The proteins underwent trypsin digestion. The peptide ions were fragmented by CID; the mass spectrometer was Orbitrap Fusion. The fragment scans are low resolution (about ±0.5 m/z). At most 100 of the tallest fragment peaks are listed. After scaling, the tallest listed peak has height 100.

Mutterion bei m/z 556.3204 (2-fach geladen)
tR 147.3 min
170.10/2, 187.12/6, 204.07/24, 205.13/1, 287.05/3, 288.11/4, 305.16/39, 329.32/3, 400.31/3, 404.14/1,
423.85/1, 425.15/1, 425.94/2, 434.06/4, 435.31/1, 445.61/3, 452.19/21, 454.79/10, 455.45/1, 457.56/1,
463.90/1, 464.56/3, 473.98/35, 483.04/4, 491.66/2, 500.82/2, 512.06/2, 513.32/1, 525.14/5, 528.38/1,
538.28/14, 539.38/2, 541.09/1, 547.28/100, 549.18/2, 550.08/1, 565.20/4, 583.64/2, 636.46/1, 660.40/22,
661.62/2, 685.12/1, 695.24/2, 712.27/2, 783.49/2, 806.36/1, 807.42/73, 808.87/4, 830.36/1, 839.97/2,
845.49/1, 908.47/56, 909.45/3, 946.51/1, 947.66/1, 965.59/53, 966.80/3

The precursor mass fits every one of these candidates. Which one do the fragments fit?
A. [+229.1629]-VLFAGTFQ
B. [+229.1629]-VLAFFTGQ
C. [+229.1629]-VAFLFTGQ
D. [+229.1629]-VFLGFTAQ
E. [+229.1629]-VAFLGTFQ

It is C, [+229.1629]-VAFLFTGQ.

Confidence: firm, 99%
Identified fragments: [(807.42, "b5"), (908.47, "b6"), (965.59, "b7"), (305.16, "y3"), (204.07, "y2"), (660.40, "b4"), (452.19, "y4"), (187.12, "y2-17"), (565.20, "y5"), (288.11, "y3-17"), (329.32, "b1"), (909.45, "b6 13C"), (400.31, "b2"), (287.05, "y3-18")]